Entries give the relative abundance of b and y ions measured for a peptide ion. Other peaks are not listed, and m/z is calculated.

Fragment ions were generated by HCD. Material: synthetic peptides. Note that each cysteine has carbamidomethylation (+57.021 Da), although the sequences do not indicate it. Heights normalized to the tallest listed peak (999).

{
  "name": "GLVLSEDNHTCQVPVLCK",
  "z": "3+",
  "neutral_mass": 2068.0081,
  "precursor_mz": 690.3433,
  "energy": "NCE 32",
  "ms2": {"147.113": [120, "y1"], "171.113": [659, "b2"], "270.181": [719, "b3"], "307.143": [639, "y2"], "308.678": [50, "y5^2"], "383.265": [30, "b4"], "420.228": [460, "y3"], "519.296": [70, "y4"], "616.349": [999, "y5"], "621.310": [70, "y10^2"], "678.332": [100, "y11^2"], "715.417": [100, "y6"], "727.341": [30, "b13^2"], "735.845": [80, "y12^2"], "800.366": [160, "y13^2"], "843.476": [50, "y7"], "843.882": [989, "y14^2"], "900.424": [639, "y15^2"], "949.959": [190, "y16^2"], "1003.506": [130, "y8"], "1104.554": [150, "y9"], "1241.613": [50, "y10"]}
}

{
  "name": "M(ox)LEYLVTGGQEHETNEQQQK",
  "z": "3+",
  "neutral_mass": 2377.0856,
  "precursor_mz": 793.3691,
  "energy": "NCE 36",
  "ms2": {"147.113": [150, "y1"], "261.127": [999, "b2"], "275.171": [140, "y2"], "390.169": [849, "b3"], "403.230": [60, "y3"], "531.289": [80, "y4"], "553.233": [110, "b4"], "571.265": [70, "y9^2"], "660.331": [80, "y5"], "728.327": [50, "y12^2"], "756.837": [110, "y13^2"], "774.374": [80, "y6"], "807.361": [230, "y14^2"], "856.895": [120, "y15^2"], "875.422": [220, "y7"], "913.437": [30, "y16^2"], "994.969": [30, "y17^2"], "1004.464": [160, "y8"], "1059.490": [20, "y18^2"], "1141.523": [200, "y9"], "1270.566": [70, "y10"], "1455.646": [50, "y12"], "1512.667": [80, "y13"], "1613.715": [70, "y14"], "1712.783": [20, "y15"]}
}

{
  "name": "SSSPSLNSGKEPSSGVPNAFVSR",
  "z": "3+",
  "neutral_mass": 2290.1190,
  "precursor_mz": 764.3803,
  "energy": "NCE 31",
  "ms2": {"175.071": [30, "b2"], "175.119": [30, "y1"], "262.151": [40, "y2"], "361.219": [50, "y3"], "395.714": [350, "y7^2"], "508.288": [60, "y4"], "559.272": [10, "b6"], "579.325": [90, "y5"], "586.283": [20, "b12^2"], "609.317": [30, "y12^2"], "673.315": [10, "b7"], "693.368": [120, "y6"], "737.886": [10, "y14^2"], "766.397": [20, "y15^2"], "790.421": [999, "y7"], "809.913": [20, "y16^2"], "866.934": [50, "y17^2"], "889.489": [20, "y8"], "923.476": [30, "y18^2"], "946.510": [70, "y9"], "966.992": [40, "y19^2"], "1015.519": [80, "y20^2"], "1033.542": [60, "y10"], "1059.035": [20, "y21^2"], "1074.506": [40, "b11"], "1120.575": [30, "y11"], "1217.627": [150, "y12"], "1346.670": [40, "y13"], "1402.645": [10, "b15"], "1501.713": [20, "b16"]}
}

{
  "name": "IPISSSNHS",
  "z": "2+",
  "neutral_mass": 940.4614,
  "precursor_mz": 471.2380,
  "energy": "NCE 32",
  "ms2": {"106.050": [10, "y1"], "211.144": [370, "b2"], "243.109": [150, "y2"], "324.228": [10, "b3"], "357.152": [50, "y3"], "414.696": [549, "y8^2"], "444.184": [50, "y4"], "531.216": [140, "y5"], "618.248": [999, "y6"], "699.367": [20, "b7"], "731.332": [390, "y7"], "828.385": [200, "y8"]}
}

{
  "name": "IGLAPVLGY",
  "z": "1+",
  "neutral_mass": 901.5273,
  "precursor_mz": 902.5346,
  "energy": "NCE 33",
  "ms2": {"171.113": [90, "b2"], "182.081": [110, "y1"], "239.103": [60, "y2"], "284.197": [240, "b3"], "352.187": [310, "y3"], "355.234": [210, "b4"], "452.287": [70, "b5"], "548.308": [999, "y5"], "551.355": [360, "b6"], "619.345": [90, "y6"], "664.439": [100, "b7"], "721.461": [40, "b8"]}
}

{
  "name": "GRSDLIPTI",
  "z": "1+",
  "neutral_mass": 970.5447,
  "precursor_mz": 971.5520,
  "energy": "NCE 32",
  "ms2": {"214.130": [91, "b2"], "233.150": [73, "y2"], "301.162": [91, "b3"], "330.202": [400, "y3"], "416.189": [999, "b4"], "529.273": [545, "b5"], "642.357": [636, "b6"], "840.457": [109, "b8"]}
}

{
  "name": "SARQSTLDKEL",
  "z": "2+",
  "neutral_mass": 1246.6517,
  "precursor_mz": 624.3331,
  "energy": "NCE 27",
  "ms2": {"261.145": [40, "y2"], "315.178": [30, "b3"], "389.239": [130, "y3"], "430.217": [20, "b8^2"], "443.236": [10, "b4"], "494.265": [90, "b9^2"], "504.266": [50, "y4"], "530.268": [30, "b5"], "545.299": [40, "y9^2"], "558.786": [999, "b10^2"], "617.350": [10, "y5"], "631.316": [80, "b6"], "744.400": [210, "b7"], "859.427": [390, "b8"], "987.522": [140, "b9"]}
}

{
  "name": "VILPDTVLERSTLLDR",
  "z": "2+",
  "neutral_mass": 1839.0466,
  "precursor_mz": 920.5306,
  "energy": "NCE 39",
  "ms2": {"175.119": [999, "y1"], "213.160": [779, "b2"], "290.146": [50, "y2"], "326.244": [30, "b3"], "403.230": [30, "y3"], "495.272": [30, "y8^2"], "516.314": [40, "y4"], "551.814": [30, "y9^2"], "601.349": [20, "y10^2"], "617.362": [60, "y5"], "651.872": [529, "y11^2"], "704.394": [180, "y6"], "757.912": [220, "y13^2"], "814.454": [110, "y14^2"], "870.996": [40, "y15^2"], "1514.817": [20, "y13"], "1665.942": [110, "b15"]}
}

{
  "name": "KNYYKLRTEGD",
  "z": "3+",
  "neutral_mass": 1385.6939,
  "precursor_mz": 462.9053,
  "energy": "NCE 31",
  "ms2": {"134.045": [630, "y1"], "136.074": [678, "immonium Y"], "191.066": [250, "y2"], "243.145": [48, "b2"], "406.208": [119, "b3"], "409.722": [107, "y7^2"], "491.254": [143, "y8^2"], "569.272": [107, "b4"], "572.785": [143, "y9^2"], "577.258": [416, "y5"], "598.825": [71, "b9^2"], "627.336": [95, "b10^2"], "629.807": [416, "y10^2"], "690.342": [999, "y6"], "818.437": [428, "y7"], "981.500": [297, "y8"]}
}

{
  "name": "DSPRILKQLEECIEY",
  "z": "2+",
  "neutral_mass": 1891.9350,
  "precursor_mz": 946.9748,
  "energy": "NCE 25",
  "ms2": {"456.220": [50, "b4"], "569.304": [20, "b5"], "584.238": [70, "y4"], "682.388": [280, "b6"], "713.281": [50, "y5"], "735.375": [230, "b12^2"], "791.917": [509, "b13^2"], "810.483": [130, "b7"], "845.945": [140, "y13^2"], "856.438": [999, "b14^2"], "889.461": [579, "y14^2"], "955.408": [40, "y7"], "1051.626": [90, "b9"], "1180.668": [90, "b10"], "1211.561": [50, "y9"], "1309.711": [80, "b11"]}
}

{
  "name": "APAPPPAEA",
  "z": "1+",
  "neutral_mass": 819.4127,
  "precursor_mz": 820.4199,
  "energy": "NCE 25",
  "ms2": {"169.097": [10, "b2"], "337.187": [40, "b4"], "387.187": [20, "y4"], "434.240": [40, "b5"], "484.240": [150, "y5"], "581.293": [999, "y6"], "602.330": [30, "b7"], "652.330": [120, "y7"], "731.372": [60, "b8"], "749.383": [20, "y8"]}
}

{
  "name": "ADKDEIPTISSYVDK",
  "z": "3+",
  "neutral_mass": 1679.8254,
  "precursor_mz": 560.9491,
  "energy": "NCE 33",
  "ms2": {"147.113": [160, "y1"], "187.071": [40, "b2"], "262.140": [290, "y2"], "280.122": [20, "b5^2"], "315.166": [50, "b3"], "361.208": [190, "y3"], "385.190": [40, "b7^2"], "406.213": [20, "y7^2"], "430.193": [160, "b4"], "435.714": [20, "b8^2"], "505.264": [290, "y9^2"], "524.271": [130, "y4"], "559.236": [529, "b5"], "611.304": [260, "y5"], "626.327": [30, "y11^2"], "672.320": [699, "b6"], "698.336": [999, "y6"], "811.420": [410, "y7"], "870.420": [150, "b8"], "912.467": [300, "y8"], "1009.520": [150, "y9"]}
}

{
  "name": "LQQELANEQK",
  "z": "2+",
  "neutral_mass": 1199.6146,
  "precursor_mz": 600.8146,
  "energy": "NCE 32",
  "ms2": {"147.113": [100, "y1"], "242.150": [889, "b2"], "275.171": [200, "y2"], "351.693": [20, "y6^2"], "370.208": [130, "b3"], "404.214": [110, "y3"], "480.243": [20, "y8^2"], "499.251": [90, "b4"], "518.257": [390, "y4"], "544.273": [30, "y9^2"], "589.294": [609, "y5"], "612.335": [20, "b5"], "702.378": [539, "y6"], "831.421": [539, "y7"], "926.458": [20, "b8"], "959.479": [999, "y8"], "1087.538": [40, "y9"]}
}

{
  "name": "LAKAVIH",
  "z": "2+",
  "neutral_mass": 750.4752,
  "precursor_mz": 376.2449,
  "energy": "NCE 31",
  "ms2": {"156.077": [999, "y1"], "185.128": [100, "b2"], "269.161": [410, "y2"], "284.184": [190, "y5^2"], "313.223": [50, "b3"], "319.703": [170, "y6^2"], "368.229": [110, "y3"], "439.266": [430, "y4"], "483.329": [140, "b5"], "567.361": [210, "y5"], "596.413": [30, "b6"], "638.398": [200, "y6"]}
}